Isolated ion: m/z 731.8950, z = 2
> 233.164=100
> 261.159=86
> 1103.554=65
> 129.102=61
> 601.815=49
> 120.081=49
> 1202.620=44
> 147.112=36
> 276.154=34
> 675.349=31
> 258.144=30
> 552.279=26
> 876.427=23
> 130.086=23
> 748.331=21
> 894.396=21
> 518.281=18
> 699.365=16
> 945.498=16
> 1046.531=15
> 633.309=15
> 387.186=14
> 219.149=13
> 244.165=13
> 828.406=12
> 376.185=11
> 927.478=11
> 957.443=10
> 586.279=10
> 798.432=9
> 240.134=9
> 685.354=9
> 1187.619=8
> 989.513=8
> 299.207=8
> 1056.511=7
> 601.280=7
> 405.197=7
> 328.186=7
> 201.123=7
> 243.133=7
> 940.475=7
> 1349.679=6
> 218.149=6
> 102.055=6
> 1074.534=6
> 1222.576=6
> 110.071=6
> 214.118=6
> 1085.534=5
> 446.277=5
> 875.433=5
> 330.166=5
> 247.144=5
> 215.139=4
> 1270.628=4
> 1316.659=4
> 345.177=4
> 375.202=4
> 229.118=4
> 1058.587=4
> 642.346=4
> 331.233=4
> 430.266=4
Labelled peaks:
147.112: y1 +K
276.154: y2 +E
405.197: y3 +E
518.281: y4 +I
633.309: y5 +D
748.331: y6 +D
876.427: y7 +K
989.513: y8 +L
1046.531: y9 +G
1103.554: y10 +G
552.279: y10²⁺
1202.620: y11 +V
601.815: y11²⁺
1349.679: y12 +F
675.349: y12²⁺
261.159: b2 +IF
945.498: b9
1058.587: b10 +I
1187.619: b11 +E
1316.659: b12 +E
129.102: y1-H2O
130.086: y1-NH3
258.144: y2-H2O
387.186: y3-H2O
1085.534: y10-H2O
233.164: a2
201.123: int(DI-CO)
214.118: int(VGG)
215.139: int(IE-CO)
219.149: int(FV-CO)
229.118: int(DI)
243.133: int(IE)
247.144: int(FV)
299.207: int(GLK)
102.055: E immonium
120.081: F immonium
Sequence: IFVGGLKDDIEEK, probability 0.99
Molecular formula: C66H107N15O22; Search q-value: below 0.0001; From protein: Heterogeneous nuclear ribonucleoprotein A0b isoform X1 (hnrnpa0b, A0AC58H5Q9); Location: 101-113; Stretches of unproven order: none

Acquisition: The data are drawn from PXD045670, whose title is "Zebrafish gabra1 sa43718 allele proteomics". The sample material stems from Danio rerio. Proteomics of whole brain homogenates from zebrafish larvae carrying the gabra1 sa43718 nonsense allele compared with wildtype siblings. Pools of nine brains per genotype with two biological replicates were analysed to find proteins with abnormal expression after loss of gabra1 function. The protease here was trypsin. Data were collected on Q Exactive.